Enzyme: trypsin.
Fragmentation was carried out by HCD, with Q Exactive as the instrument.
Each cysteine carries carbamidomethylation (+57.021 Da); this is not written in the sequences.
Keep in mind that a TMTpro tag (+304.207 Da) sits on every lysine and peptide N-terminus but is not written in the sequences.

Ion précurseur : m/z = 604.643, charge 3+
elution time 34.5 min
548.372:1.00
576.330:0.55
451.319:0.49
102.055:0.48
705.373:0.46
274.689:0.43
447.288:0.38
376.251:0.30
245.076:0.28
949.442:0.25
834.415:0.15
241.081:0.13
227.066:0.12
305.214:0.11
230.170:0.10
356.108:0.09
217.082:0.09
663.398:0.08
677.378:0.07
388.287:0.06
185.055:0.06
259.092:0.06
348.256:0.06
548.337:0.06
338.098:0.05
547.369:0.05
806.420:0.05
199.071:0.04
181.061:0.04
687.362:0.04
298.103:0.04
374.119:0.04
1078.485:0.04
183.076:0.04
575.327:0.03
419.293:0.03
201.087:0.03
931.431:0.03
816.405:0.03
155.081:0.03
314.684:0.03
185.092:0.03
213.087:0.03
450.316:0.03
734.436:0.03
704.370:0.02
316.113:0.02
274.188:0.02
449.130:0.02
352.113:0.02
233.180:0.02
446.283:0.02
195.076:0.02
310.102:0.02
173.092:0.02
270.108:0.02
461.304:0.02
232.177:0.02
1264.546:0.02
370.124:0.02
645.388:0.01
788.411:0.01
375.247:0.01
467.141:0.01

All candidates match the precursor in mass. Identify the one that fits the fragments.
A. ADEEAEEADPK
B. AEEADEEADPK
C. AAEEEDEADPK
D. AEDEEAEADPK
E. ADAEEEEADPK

C. Counting the matched b and y ions gives 9 for A, 10 for B, 13 for C, 9 for D and 9 for E.

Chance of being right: 0.99
Fragment annotation: 548.37 y(2); 576.33 b(3); 451.32 y(1); 102.06 immonium E; 705.37 b(4); 274.69 y(2)^2; 447.29 b(2); 376.25 b(1); 245.08 int ED; 949.44 b(6); 834.42 b(5); 241.08 int EE-H2O; 227.07 int ED-H2O; 305.21 intact tag; 356.11 int EED-H2O; 217.08 int ED-CO; 663.40 y(3); 677.38 a(4); 259.09 int EE; 348.26 a(1); 548.34 a(3); 806.42 a(5); 687.36 b(4)-H2O; 298.10 int DEA-H2O; 374.12 int EED; 1078.49 b(7); 183.08 int AE-H2O; 419.29 a(2); 201.09 int AE; 931.43 b(6)-H2O; 816.41 b(5)-H2O; 185.09 int DP-CO; 213.09 int DP; 734.44 y(4); 316.11 int DEA; 173.09 int AE-CO; 1264.55 b(9); 645.39 y(3)-H2O